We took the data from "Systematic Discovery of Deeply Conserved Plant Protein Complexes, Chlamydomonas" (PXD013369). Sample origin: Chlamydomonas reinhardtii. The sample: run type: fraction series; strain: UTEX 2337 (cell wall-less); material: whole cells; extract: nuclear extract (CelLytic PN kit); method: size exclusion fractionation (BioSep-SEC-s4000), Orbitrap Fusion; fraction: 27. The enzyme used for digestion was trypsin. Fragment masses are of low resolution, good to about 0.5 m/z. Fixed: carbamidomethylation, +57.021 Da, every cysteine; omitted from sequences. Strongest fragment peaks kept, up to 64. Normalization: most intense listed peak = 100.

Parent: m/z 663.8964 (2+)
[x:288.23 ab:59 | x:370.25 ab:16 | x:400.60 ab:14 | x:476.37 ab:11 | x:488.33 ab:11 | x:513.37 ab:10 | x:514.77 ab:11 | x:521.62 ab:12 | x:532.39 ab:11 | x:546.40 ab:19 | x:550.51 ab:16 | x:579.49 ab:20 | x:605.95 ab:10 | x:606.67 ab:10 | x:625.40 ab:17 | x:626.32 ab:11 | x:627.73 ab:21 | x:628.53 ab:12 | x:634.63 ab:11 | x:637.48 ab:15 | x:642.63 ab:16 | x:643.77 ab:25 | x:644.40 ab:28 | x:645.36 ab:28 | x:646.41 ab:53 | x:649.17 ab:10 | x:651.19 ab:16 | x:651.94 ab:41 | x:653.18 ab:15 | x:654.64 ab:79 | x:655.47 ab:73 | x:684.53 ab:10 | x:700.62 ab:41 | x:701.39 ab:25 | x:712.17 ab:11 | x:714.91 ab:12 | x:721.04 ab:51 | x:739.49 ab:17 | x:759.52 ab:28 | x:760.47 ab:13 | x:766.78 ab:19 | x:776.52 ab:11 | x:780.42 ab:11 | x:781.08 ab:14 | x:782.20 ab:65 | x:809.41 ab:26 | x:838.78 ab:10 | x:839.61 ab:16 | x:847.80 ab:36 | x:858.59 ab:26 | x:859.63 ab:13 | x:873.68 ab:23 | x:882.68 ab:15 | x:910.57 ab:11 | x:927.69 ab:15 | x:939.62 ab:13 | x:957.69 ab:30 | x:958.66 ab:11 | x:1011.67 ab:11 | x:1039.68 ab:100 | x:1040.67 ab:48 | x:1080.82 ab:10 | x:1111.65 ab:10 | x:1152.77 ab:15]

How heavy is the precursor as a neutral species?
1325.778 Da, found by subtracting 1.00728 from the m/z and multiplying the difference by 2.

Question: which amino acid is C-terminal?
Arginine, i.e. R.

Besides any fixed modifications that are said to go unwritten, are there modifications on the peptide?
The answer is no.

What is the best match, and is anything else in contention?
VNRVVSAIAELR (firm, 99%)

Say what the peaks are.
y2+ at 288.23, b3+ at 370.25, y4+ at 488.33, b5-H2O+ at 550.51, b6-H2O+ at 637.48, precursor-H2O++ at 654.64, y7+ at 759.52, y7+ isotope at 760.47, b8+ at 839.61, y8+ at 858.59, y8+ isotope at 859.63, b9+ at 910.57, y9-H2O+ at 939.62, y9+ at 957.69, y9+ isotope at 958.66, a10+ at 1011.67, b10+ at 1039.68, b10+ isotope at 1040.67, b11+ at 1152.77

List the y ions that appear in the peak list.
y2, y4, y7, y8 and y9.